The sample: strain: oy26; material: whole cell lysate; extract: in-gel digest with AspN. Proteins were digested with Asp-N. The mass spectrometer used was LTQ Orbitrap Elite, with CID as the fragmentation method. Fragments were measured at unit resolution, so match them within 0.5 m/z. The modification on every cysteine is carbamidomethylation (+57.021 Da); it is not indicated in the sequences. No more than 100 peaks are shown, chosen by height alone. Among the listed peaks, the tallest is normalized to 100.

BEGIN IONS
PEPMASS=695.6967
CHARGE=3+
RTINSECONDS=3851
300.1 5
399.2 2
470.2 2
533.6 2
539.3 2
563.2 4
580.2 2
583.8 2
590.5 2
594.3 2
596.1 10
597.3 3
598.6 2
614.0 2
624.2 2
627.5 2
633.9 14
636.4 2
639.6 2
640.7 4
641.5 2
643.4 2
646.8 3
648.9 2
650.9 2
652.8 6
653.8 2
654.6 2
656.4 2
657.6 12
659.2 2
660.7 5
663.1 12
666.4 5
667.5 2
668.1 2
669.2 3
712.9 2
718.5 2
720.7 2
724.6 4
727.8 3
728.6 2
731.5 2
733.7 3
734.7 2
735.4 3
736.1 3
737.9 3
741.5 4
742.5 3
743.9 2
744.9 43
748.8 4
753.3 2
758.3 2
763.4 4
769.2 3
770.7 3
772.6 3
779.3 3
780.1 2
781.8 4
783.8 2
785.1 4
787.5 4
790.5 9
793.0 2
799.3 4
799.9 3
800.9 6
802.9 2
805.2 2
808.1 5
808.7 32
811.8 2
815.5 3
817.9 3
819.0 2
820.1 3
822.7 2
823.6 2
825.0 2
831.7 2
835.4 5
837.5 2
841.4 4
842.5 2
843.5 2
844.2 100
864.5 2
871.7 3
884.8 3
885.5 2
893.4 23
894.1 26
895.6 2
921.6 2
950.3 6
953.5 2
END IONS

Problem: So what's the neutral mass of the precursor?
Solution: Multiplying (m/z − 1.00728) by 3 gives a neutral mass of 2084.068 Da.

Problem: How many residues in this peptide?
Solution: Residue count: 20.

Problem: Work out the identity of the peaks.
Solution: 663.1 is y(13)^2+ | 744.9 is y(14)^2+ +Y | 808.7 is y(15)^2+ +K | 844.2 is y(16)^2+ +A | 893.4 is y(17)^2+ +V | 596.1 is y(17)^3+ | 633.9 is y(18)^3+ +L | 657.6 is y(19)^3+ +A | 399.2 is b(4) | 470.2 is b(5) +A

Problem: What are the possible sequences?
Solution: {"DALVAKYTGGRAFVRSSGTE": "very high, 98%"}

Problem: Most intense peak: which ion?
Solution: The signal at m/z 844.2 corresponds to y(16)^2+, namely the last 16 residues (AKYTGGRAFVRSSGTE), charge 2+.

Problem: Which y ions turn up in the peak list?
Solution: y13, y14, y15, y16, y17, y18 and y19.

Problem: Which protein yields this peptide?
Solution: Phosphoacetylglucosamine mutase 2 (SPAC1296.01c, Q09770), residues 496 to 515.